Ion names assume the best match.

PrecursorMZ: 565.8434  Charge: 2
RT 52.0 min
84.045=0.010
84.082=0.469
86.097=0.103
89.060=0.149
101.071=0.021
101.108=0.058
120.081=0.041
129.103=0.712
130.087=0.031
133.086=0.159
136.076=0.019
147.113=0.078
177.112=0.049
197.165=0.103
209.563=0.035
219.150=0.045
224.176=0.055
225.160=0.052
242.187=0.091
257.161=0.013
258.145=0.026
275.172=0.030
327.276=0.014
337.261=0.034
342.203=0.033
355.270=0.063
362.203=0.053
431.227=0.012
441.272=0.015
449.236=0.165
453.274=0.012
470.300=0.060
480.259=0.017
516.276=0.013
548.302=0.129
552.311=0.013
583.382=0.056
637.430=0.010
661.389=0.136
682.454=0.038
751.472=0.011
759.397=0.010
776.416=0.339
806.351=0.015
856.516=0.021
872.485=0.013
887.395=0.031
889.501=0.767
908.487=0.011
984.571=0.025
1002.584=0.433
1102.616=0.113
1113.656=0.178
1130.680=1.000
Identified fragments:
84.045 imm Q-NH3
84.082 imm K-NH3
86.097 imm L/I
101.071 imm Q
101.108 a1
129.103 y1-H2O
130.087 y1-NH3
147.113 y1
224.176 b2-H2O
225.160 b2-NH3
242.187 b2
257.161 y2-H2O
258.145 y2-NH3
275.172 y2
327.276 a3
337.261 b3-H2O
342.203 int LID
355.270 b3
362.203 y3
431.227 y4-H2O
441.272 int IDIV
449.236 y4
453.274 b4-NH3
470.300 b4
548.302 y5
583.382 b5
661.389 y6
682.454 b6
751.472 b7-H2O
759.397 y7-NH3
776.416 y7
856.516 b8
889.501 y8
984.571 b9
1002.584 y9
1130.680 precursor
What it could be:
- KLIDIVSSQK (prob. 99%)
Calculated monoisotopic mass: 1129.6707 Da
Error: +1.4 ppm
Bonds covered: 9 of 9
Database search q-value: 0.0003
Protein match: Serine/threonine-protein kinase Chk1 (CHEK1, O14757)
Protein positions: 461-470
Organism: Homo sapiens
Neutral mass: 1129.672 Da

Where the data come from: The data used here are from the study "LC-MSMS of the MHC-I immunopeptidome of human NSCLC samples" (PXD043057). Organism of origin: Homo sapiens. Conditions of this sample: material: lung tumor tissue; clinical group: non-small cell lung carcinoma; extract: MHC class I immunoprecipitation (W6/32), eluted peptides. There was no protease digestion in this experiment. Instrument = orbitrap.